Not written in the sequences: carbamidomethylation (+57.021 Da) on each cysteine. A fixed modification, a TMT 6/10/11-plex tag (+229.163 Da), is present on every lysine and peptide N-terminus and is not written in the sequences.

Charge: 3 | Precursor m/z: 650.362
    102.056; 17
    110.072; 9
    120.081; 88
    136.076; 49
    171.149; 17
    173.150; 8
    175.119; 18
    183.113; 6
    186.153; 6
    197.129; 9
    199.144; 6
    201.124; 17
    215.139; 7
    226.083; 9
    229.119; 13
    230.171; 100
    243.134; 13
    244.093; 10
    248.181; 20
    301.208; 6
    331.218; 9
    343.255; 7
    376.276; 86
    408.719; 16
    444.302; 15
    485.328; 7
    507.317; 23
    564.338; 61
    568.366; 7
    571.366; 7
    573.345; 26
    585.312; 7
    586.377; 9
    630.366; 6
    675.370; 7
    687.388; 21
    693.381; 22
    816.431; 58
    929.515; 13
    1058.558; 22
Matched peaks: y1 at 376.28, y2 at 507.32, y3 at 564.34, y4 at 693.38, b1 at 331.22, b2 at 444.30, b3 at 573.35, b4 at 687.39, b5 at 816.43, b6 at 929.52, b7 at 1058.56, y4-H2O at 675.37, VV-CO internal at 171.15, VV internal at 199.14, EV-CO internal at 201.12, LE-CO internal at 215.14, EN-H2O internal at 226.08, EV internal at 229.12, LE internal at 243.13, EN internal at 244.09, immonium E at 102.06, intact tag at 230.17
Likeliest peptide: TLENELEVVEGMK
Chance of being right: 99%
Mods: only the fixed ones; Calculated mass: 1948.0593 Da; Matched intensity: 67%; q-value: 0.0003; Protein match: Heat shock protein 60 (EMIHUDRAFT_459873, R1D6F2); Neutral mass: 1948.064 Da; Residues whose order the peaks leave open: none

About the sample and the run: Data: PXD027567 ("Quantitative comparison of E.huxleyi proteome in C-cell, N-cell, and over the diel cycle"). Sample species: Emiliania huxleyi. Proteolysis: trypsin. The fragmentation method was HCD, and the measurements were made on Q Exactive HF.